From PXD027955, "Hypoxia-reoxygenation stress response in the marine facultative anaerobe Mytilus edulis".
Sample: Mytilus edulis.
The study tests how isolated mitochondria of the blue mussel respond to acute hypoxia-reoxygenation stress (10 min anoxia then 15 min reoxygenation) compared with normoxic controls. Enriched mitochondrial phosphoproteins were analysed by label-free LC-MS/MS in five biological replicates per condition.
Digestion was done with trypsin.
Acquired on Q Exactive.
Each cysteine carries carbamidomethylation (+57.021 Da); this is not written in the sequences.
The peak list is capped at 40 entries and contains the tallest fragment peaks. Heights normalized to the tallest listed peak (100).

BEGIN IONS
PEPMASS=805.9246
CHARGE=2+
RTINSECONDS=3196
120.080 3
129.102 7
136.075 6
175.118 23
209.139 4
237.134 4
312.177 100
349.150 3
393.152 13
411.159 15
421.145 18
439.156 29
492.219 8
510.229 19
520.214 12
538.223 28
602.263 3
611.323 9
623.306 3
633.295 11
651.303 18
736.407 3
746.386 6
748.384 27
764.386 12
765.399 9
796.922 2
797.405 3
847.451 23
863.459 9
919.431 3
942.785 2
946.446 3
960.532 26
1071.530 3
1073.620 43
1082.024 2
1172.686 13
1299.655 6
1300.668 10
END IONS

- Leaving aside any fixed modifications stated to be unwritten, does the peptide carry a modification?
  None to report.

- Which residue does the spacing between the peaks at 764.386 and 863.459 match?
  The match is valine (V): gap 99.073, residue mass 99.068.

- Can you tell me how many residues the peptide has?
  Residue count: 14.

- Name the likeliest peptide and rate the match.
  EGDHVLLVHAIDHR (confident)

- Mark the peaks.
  {"175.118": "y1", "209.139": "internal-HV-28", "237.134": "internal-HV", "312.177": "y2", "411.159": "a4", "421.145": "b4-18", "439.156": "b4", "510.229": "a5", "520.214": "b5-18", "538.223": "b5", "611.323": "y5", "633.295": "b6-18", "651.303": "b6", "746.386": "b7-18", "748.384": "y6", "764.386": "b7", "796.922": "p-18^2+", "797.405": "p-17^2+", "847.451": "y7", "863.459": "b8", "960.532": "y8", "1073.620": "y9", "1172.686": "y10", "1299.655": "b12", "1300.668": "b12 isotope"}

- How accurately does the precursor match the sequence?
  Theoretical m/z 805.9235; mass error +1.3 ppm.

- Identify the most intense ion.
  The peak at m/z 312.177 is assigned to y2, which represents the last 2 residues (HR), charge 1+.

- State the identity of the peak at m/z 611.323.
  The identity of the m/z 611.323 peak is y5: the last 5 residues (AIDHR), charge 1+.